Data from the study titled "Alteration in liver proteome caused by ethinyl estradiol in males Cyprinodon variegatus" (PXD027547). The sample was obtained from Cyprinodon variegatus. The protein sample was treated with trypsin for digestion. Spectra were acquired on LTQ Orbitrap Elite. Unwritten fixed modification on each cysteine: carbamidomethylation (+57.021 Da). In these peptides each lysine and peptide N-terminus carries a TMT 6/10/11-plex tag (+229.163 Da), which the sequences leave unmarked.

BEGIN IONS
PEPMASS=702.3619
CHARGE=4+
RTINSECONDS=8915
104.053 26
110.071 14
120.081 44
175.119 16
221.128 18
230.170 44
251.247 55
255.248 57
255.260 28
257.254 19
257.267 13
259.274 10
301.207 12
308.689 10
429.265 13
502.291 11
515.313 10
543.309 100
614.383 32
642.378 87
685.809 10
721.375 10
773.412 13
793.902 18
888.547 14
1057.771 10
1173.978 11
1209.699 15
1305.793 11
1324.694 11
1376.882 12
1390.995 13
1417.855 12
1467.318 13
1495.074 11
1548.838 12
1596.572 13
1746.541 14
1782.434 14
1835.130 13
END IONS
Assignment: AGANVMQAFTFYASDDKLENR, probability 90%
Precursor mass error: +0.8 ppm; Share of listed intensity explained: 51%; Bonds covered: 9 of 20; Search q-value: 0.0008; Residues the ladder does not order: G2-A3, Q7-T10, F11-D15, K17-N20
Peak annotations: 104.053 -> imm. M; 120.081 -> imm. F; 175.119 -> y1; 230.170 -> intact tag; 301.207 -> b1; 429.265 -> b3; 502.291 -> y6(2+); 515.313 -> a4; 543.309 -> b4; 614.383 -> a5; 642.378 -> b5; 773.412 -> b6; 793.902 -> y11(2+); 888.547 -> y5